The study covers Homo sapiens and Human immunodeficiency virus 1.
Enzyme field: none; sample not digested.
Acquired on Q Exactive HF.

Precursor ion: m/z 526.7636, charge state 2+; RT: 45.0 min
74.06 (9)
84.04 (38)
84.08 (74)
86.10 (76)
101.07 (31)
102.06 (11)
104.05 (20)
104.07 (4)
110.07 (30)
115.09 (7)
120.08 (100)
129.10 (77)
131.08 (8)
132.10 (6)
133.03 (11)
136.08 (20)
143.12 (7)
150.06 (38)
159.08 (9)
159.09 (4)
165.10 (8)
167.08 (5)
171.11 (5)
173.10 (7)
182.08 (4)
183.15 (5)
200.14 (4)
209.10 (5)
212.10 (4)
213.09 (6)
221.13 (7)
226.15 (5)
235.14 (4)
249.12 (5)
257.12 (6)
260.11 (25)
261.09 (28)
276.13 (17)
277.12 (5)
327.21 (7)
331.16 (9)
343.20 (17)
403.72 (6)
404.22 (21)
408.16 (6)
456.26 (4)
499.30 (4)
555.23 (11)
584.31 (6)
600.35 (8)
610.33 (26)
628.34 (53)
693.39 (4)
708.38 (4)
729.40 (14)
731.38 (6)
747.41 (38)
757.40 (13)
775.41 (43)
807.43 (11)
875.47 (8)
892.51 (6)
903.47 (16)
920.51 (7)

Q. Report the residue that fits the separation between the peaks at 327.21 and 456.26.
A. The difference is 129.05, which corresponds to glutamate (E), residue mass 129.04.

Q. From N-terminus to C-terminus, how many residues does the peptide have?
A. Number of residues: 9.

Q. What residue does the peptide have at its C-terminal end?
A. Methionine, M.

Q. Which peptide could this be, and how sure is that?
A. AVREATFQM
Chance of being right: 99%

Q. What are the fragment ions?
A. 120.08 (Imm-F); 628.34 (b6); 775.41 (b7); 84.04 (Imm-E-H2O); 150.06 (y1); 747.41 (a7); 101.07 (Imm-Q); 261.09 (y2-NH3); 610.33 (b6-H2O); 260.11 (y2-H2O); 104.05 (Imm-M); 903.47 (b8); 757.40 (b7-H2O); 102.06 (Imm-E); 74.06 (Imm-T); 600.35 (a6); 875.47 (a8); 143.12 (a2); 327.21 (b3); 408.16 (y3-NH3); 171.11 (b2); 456.26 (b4)

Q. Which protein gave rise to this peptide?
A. Inter-alpha-trypsin inhibitor heavy chain H4 (ITIH4, Q3T052, Bos taurus), residues 64 to 72.

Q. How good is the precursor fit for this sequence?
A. The expected m/z is 526.7633, making the error +0.6 ppm.

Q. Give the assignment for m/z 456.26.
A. You are looking at b4 at m/z 456.26, which corresponds to the first 4 residues (AVRE), charge 1+.